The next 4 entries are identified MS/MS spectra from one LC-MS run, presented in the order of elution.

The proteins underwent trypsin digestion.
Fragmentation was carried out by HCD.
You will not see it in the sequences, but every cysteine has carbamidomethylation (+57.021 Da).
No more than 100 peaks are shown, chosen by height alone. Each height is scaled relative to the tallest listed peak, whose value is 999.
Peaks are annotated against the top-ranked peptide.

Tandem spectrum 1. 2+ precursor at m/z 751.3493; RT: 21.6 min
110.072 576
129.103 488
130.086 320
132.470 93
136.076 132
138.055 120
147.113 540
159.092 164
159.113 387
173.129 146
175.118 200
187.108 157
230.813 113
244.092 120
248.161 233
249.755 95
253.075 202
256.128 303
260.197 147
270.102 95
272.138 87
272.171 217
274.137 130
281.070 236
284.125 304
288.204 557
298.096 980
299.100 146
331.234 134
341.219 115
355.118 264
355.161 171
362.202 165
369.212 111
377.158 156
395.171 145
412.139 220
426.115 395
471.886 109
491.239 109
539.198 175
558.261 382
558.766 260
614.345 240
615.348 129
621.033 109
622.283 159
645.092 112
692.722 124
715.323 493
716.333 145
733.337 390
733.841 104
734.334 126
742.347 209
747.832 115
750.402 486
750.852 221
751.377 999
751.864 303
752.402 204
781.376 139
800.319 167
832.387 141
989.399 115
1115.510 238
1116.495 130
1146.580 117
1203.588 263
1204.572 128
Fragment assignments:
m/z 110.072: imm H
m/z 129.103: y1-H2O
m/z 130.086: y1-NH3
m/z 136.076: imm Y
m/z 147.113: y1
m/z 256.128: internal ASP
m/z 260.197: y2
m/z 270.102: a2
m/z 284.125: internal PAD
m/z 298.096: b2
m/z 299.100: b2 isotope
m/z 331.234: y3
m/z 355.118: b3
m/z 355.161: internal PADA
m/z 412.139: b4
m/z 614.345: y6
m/z 615.348: y6 isotope
m/z 750.852: p^2
m/z 800.319: b8
m/z 1146.580: y12
m/z 1203.588: y13
Proposed peptides:
- CHGGPGYASPADAIK isolated at M+1, 99%

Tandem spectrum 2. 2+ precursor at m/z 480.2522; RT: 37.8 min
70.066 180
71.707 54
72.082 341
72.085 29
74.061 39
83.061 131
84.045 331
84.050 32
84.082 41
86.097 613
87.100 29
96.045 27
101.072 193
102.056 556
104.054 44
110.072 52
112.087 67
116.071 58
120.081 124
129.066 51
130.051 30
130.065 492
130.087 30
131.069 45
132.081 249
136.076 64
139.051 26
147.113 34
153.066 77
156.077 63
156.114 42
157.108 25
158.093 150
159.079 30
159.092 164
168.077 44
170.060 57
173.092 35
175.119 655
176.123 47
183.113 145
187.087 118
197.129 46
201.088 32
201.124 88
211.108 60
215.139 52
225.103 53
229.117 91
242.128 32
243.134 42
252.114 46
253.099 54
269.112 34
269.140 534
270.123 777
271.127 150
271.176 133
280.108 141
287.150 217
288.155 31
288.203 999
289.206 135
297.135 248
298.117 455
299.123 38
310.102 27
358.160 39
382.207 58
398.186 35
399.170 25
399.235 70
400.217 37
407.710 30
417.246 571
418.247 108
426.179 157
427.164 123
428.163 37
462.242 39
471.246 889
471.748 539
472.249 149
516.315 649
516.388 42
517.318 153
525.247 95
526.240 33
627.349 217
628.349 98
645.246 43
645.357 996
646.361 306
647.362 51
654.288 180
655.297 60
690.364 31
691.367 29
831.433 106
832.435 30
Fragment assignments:
m/z 72.082: imm V
m/z 84.045: imm E-H2O
m/z 86.097: imm L/I
m/z 87.100: imm L/I isotope
m/z 101.072: a1
m/z 102.056: imm E
m/z 112.087: imm R-NH3
m/z 157.108: y1-H2O
m/z 158.093: y1-NH3
m/z 159.092: imm W
m/z 175.119: y1
m/z 176.123: y1 isotope
m/z 201.124: internal EV-CO
m/z 211.108: internal EV-H2O
m/z 215.139: internal EI-CO
m/z 229.117: internal EV
m/z 243.134: internal EI
m/z 271.176: y2-NH3
m/z 287.150: a2
m/z 288.155: a2 isotope
m/z 288.203: y2
m/z 289.206: y2 isotope
m/z 297.135: b2-H2O
m/z 298.117: b2-NH3
m/z 299.123: b2-NH3 isotope
m/z 358.160: internal EVE
m/z 399.235: y3-H2O
m/z 400.217: y3-NH3
m/z 407.710: y6-NH3^2
m/z 417.246: y3
m/z 418.247: y3 isotope
m/z 426.179: b3-H2O
m/z 427.164: b3-NH3
m/z 428.163: b3-NH3 isotope
m/z 471.246: p-H2O^2
m/z 471.748: p-H2O^2 isotope
m/z 472.249: p-H2O^2 2nd isotope
m/z 516.315: y4
m/z 517.318: y4 isotope
m/z 525.247: b4-H2O
m/z 627.349: y5-H2O
m/z 628.349: y5-H2O isotope
m/z 645.357: y5
m/z 646.361: y5 isotope
m/z 647.362: y5 2nd isotope
m/z 654.288: b5-H2O
m/z 655.297: b5-H2O isotope
m/z 831.433: y6
m/z 832.435: y6 isotope
Proposed peptides:
- QWEVEIR, 99%

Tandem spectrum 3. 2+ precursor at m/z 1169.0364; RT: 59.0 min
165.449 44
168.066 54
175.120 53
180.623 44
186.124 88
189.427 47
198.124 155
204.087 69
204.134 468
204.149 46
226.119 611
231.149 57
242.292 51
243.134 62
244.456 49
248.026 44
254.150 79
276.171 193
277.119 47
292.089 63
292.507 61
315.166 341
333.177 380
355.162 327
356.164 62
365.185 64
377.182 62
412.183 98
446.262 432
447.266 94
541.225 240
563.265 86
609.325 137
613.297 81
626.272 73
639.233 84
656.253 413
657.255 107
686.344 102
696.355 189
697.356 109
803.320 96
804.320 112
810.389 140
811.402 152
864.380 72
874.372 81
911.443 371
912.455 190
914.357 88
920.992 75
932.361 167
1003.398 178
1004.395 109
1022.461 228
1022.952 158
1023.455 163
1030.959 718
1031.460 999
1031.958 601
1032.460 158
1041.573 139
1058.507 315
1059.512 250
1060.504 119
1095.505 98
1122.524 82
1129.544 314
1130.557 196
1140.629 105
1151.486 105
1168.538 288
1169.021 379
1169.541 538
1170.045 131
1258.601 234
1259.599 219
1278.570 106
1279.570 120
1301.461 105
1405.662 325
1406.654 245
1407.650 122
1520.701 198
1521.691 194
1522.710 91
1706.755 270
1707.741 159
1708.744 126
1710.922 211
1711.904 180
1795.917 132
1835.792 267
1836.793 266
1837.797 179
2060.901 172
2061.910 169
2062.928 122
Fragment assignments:
m/z 186.124: y2-H2O
m/z 198.124: internal PQ-CO
m/z 204.134: y2
m/z 226.119: internal PQ
m/z 243.134: internal LE
m/z 276.171: b2
m/z 277.119: internal FE
m/z 315.166: y3-H2O
m/z 333.177: y3
m/z 355.162: internal PQE
m/z 356.164: internal PQE isotope
m/z 412.183: internal PQEG
m/z 446.262: y4
m/z 447.266: y4 isotope
m/z 541.225: internal PQEGE
m/z 609.325: y5
m/z 613.297: b5-NH3
m/z 656.253: internal PQEGED
m/z 657.255: internal PQEGED isotope
m/z 696.355: y6
m/z 697.356: y6 isotope
m/z 810.389: y7
m/z 864.380: b15^2
m/z 911.443: y8
m/z 1022.461: y18-NH3^2
m/z 1030.959: y18^2
m/z 1031.460: y18^2 isotope
m/z 1031.958: y18^2 2nd isotope
m/z 1032.460: y18^2 3rd isotope
m/z 1058.507: y9
m/z 1059.512: y9 isotope
m/z 1129.544: y10
m/z 1168.538: p^2
m/z 1258.601: y11
m/z 1259.599: y11 isotope
m/z 1278.570: b11
m/z 1279.570: b11 isotope
m/z 1405.662: y12
m/z 1406.654: y12 isotope
m/z 1407.650: y12 2nd isotope
m/z 1520.701: y13
m/z 1521.691: y13 isotope
m/z 1706.755: y15
m/z 1835.792: y16
m/z 1836.793: y16 isotope
m/z 1837.797: y16 2nd isotope
m/z 2060.901: y18
m/z 2061.910: y18 isotope
m/z 2062.928: y18 2nd isotope
Proposed peptides:
- FKPQEGEDFEAFTNSYLEGK isolated at M+1, 85%

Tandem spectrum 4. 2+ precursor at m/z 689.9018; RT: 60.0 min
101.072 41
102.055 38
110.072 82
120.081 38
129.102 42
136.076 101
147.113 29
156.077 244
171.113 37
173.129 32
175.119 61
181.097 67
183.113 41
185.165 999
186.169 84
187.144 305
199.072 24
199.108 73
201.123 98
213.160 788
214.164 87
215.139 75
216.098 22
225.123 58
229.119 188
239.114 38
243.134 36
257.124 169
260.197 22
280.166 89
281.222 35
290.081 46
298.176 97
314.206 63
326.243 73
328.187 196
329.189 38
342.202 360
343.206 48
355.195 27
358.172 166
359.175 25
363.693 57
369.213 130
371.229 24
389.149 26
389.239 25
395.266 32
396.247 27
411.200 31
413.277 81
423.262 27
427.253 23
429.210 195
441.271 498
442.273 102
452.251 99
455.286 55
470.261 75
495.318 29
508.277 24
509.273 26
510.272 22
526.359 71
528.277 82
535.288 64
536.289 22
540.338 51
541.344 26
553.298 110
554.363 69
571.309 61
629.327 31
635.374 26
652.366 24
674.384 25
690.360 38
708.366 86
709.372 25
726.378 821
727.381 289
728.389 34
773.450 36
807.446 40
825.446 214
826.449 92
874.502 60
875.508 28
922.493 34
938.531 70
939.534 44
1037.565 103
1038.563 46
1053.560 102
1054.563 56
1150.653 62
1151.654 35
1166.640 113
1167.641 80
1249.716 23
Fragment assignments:
m/z 110.072: imm H
m/z 156.077: y1
m/z 171.113: internal VA
m/z 173.129: internal TV-CO
m/z 181.097: internal PT-H2O
m/z 183.113: internal TV-H2O
m/z 185.165: a2
m/z 186.169: a2 isotope
m/z 199.108: internal PT
m/z 201.123: internal TV
m/z 213.160: b2
m/z 214.164: b2 isotope
m/z 229.119: internal LD
m/z 239.114: y2-H2O
m/z 257.124: y2
m/z 280.166: internal VPT-H2O
m/z 298.176: internal VPT
m/z 326.243: b3
m/z 328.187: internal VLD
m/z 329.189: internal VLD isotope
m/z 342.202: internal LDI
m/z 343.206: internal LDI isotope
m/z 358.172: y3
m/z 359.175: y3 isotope
m/z 363.693: y7^2
m/z 369.213: internal PTVA
m/z 411.200: y4-H2O
m/z 413.277: a4
m/z 423.262: b4-H2O
m/z 429.210: y4
m/z 441.271: b4
m/z 442.273: b4 isotope
m/z 470.261: internal PTVAT
m/z 528.277: y5
m/z 571.309: internal PTVATT
m/z 629.327: y6
m/z 708.366: y7-H2O
m/z 709.372: y7-H2O isotope
m/z 726.378: y7
m/z 727.381: y7 isotope
m/z 728.389: y7 2nd isotope
m/z 825.446: y8
m/z 826.449: y8 isotope
m/z 938.531: y9
m/z 939.534: y9 isotope
m/z 1053.560: y10
m/z 1054.563: y10 isotope
m/z 1166.640: y11
m/z 1167.641: y11 isotope
Proposed peptides:
- LVLDIVPTVATTH, 99%